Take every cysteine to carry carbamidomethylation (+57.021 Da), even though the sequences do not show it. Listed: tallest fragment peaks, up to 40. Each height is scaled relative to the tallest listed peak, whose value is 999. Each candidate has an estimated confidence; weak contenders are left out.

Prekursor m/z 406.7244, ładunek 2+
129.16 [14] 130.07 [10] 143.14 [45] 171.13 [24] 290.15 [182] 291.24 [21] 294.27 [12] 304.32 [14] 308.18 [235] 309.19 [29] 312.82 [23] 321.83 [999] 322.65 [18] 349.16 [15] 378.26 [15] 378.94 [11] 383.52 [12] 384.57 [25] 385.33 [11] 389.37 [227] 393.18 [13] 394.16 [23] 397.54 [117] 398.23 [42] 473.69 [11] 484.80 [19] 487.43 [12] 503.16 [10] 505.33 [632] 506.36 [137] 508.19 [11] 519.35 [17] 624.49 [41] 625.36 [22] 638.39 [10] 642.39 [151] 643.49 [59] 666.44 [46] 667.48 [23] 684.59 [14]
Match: GIHPNFK, probability 99%
PTMs: none | Molecular formula: C38H57N11O9 | Monoisotopic mass: 811.4341 Da | Precursor mass error: +0.2 ppm | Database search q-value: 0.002 | From protein: Large ribosomal subunit protein bL31 (rpmE, Q03223) | Residues: 4-10 | Cleavage: one end was not made by the enzyme
Fragment annotation:
y5++	321.83
y4	505.33
b3	308.18
b3-H2O	290.15
y5	642.39
y4 iso1	506.36
precursor-H2O++	397.54
y5 iso1	643.49
b6	666.44
a2	143.14
b2	171.13
b6 iso1	667.48

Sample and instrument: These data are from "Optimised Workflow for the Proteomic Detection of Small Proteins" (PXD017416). The sample material stems from Bacillus subtilis subsp. subtilis str. 168. The sample: strain: 168 trp+; material: cells (intracellular proteins); extract: Lys-C digest; method: LTQ Orbitrap Elite, CID. For these spectra the fragmentation method was CID. Low-resolution MS/MS; allow 0.5 m/z on fragment masses.